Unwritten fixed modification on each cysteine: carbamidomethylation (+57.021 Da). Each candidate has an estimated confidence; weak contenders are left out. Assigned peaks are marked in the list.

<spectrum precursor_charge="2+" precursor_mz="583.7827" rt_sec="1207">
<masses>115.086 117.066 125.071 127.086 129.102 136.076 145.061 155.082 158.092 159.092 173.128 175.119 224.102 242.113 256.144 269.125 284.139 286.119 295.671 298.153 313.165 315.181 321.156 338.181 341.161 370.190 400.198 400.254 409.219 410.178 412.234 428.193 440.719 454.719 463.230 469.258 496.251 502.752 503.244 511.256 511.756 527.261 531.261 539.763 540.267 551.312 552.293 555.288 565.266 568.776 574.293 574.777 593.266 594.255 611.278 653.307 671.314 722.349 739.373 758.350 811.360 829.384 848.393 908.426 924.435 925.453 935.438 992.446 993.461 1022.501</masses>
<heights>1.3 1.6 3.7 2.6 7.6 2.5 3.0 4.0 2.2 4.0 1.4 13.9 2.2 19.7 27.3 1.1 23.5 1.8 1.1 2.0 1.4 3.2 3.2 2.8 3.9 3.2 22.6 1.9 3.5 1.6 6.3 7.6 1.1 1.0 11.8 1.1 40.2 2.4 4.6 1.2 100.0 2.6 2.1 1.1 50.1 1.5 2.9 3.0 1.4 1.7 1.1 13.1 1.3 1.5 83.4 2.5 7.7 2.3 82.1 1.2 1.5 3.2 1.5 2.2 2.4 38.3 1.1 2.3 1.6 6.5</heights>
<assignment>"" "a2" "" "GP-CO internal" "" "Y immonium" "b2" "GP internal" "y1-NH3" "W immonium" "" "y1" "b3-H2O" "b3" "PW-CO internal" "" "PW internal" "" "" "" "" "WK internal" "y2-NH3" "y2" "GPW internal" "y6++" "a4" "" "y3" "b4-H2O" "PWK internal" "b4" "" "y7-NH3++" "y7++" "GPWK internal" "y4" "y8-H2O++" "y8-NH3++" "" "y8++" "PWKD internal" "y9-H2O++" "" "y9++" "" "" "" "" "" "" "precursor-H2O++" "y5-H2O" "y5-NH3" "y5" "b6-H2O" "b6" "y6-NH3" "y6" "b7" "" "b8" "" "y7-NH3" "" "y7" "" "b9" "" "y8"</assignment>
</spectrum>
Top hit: SGPWKDSAYR (almost certain, 99%)
PTMs: none; Order not shown by the fragments: none

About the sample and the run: Conditions of this sample: run type: standard. Precursor fragmentation: HCD. No biological sample was used; the peptides were synthesised.